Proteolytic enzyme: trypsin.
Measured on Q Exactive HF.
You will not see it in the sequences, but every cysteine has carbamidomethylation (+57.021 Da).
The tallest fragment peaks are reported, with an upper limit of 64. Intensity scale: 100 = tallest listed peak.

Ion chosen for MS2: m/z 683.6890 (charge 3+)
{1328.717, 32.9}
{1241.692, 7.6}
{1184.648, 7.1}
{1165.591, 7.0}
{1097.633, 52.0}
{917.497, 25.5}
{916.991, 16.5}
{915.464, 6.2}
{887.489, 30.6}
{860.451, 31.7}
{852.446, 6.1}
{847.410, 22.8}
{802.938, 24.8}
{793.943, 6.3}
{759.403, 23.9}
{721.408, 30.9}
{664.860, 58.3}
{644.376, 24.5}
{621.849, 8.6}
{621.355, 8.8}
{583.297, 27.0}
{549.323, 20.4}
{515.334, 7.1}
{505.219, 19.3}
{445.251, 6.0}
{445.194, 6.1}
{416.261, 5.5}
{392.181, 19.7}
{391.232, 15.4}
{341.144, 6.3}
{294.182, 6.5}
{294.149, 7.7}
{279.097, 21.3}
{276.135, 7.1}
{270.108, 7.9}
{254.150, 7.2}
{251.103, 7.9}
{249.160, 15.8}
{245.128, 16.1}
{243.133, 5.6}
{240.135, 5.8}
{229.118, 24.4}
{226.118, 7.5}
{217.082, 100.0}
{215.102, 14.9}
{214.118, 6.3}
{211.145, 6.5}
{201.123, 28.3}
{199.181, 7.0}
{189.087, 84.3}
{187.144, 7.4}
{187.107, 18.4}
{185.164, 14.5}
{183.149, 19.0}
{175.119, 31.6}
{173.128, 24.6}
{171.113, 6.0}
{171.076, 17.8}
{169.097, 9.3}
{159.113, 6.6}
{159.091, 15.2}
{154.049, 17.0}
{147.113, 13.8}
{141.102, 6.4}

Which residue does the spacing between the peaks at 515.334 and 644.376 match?
Gap of 129.042 observed, consistent with residue mass 129.043 for glutamate (E).

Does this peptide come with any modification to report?
No.

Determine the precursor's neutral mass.
Neutral mass: 2048.045 Da; formula: (m/z − 1.00728) × 3.

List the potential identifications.
1) SELDYLSGSPIKDEVIQR	99%

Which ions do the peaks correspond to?
173.128	int(LS-28)
175.119	y1
183.149	int(PI-28)
189.087	a2
201.123	int(LS)
211.145	int(PI)
217.082	b2
229.118	int(LD)
243.133	int(EL)
251.103	int(DY-28)
279.097	int(DY)
392.181	int(LDY)
416.261	y3
445.194	b4
515.334	y4
549.323	y9^2
621.355	y11^2
644.376	y5
664.860	y12^2
721.408	y13^2
759.403	y6
793.943	y14-18^2
802.938	y14^2
860.451	y15^2
887.489	y7
916.991	y16^2
917.497	y16^2 isotope
1097.633	y9
1184.648	y10
1241.692	y11
1328.717	y12